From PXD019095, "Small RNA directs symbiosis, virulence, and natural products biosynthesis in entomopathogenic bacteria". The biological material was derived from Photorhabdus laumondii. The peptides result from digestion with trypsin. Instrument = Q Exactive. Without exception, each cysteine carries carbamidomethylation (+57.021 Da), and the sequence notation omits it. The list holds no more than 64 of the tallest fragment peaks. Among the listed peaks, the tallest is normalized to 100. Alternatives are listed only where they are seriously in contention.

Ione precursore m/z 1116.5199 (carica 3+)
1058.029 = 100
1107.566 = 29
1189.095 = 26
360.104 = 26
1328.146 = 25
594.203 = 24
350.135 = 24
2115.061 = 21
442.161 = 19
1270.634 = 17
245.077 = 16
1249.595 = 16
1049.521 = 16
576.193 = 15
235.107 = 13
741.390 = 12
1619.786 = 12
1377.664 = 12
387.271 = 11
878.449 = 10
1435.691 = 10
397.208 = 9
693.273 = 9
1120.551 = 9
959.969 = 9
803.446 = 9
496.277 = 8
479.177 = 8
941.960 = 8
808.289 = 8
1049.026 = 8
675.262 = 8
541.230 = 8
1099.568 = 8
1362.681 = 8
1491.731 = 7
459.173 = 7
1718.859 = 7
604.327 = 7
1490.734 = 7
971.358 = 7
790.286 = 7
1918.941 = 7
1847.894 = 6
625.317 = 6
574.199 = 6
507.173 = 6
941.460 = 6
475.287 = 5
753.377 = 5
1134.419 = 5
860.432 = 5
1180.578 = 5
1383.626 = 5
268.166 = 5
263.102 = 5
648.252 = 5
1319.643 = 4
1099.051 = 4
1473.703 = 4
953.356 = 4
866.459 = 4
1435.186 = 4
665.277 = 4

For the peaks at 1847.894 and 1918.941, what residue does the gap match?
The gap amounts to 71.047; the matching residue is alanine (A) at residue mass 71.037.

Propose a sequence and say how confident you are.
SFDEDVDYYVPVAEVEQIENQHHEQISK
Estimated confidence: 99%
Alternative assignments: none

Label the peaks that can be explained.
{"b2": 235.11, "DE internal": 245.08, "FD internal": 263.10, "PVA internal": 268.17, "b3": 350.14, "DED internal": 360.10, "PVAE internal": 397.21, "DYY internal": 442.16, "DEDV internal": 459.17, "y4": 475.29, "b4": 479.18, "PVAEV internal": 496.28, "FDED internal": 507.17, "VDYY internal": 541.23, "b5-H2O": 576.19, "b5": 594.20, "y5": 604.33, "PVAEVE internal": 625.32, "a6": 665.28, "b6-H2O": 675.26, "b6": 693.27, "y6": 741.39, "b7-H2O": 790.29, "b7": 808.29, "y7-H2O": 860.43, "y7": 878.45, "b8-H2O": 953.36, "y16 2+": 959.97, "b8": 971.36, "y18-H2O 2+": 1049.03, "y18-NH3 2+": 1049.52, "y18 2+": 1058.03, "y19-NH3 2+": 1099.05, "y19-NH3 2+ isotope": 1099.57, "y19 2+": 1107.57, "y9": 1120.55, "b9": 1134.42, "y20-NH3 2+": 1180.58, "y20 2+": 1189.10, "y10": 1249.60, "y21 2+": 1270.63, "y22-NH3 2+": 1319.64, "y22 2+": 1328.15, "y11": 1362.68, "y23 2+": 1377.66, "y24 2+": 1435.19, "y24 2+ isotope": 1435.69, "y12-NH3": 1473.70, "y12": 1490.73, "y12 isotope": 1491.73, "y13": 1619.79, "y14": 1718.86, "y15": 1847.89, "y16": 1918.94, "y18": 2115.06}

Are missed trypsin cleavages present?
The peptide contains none.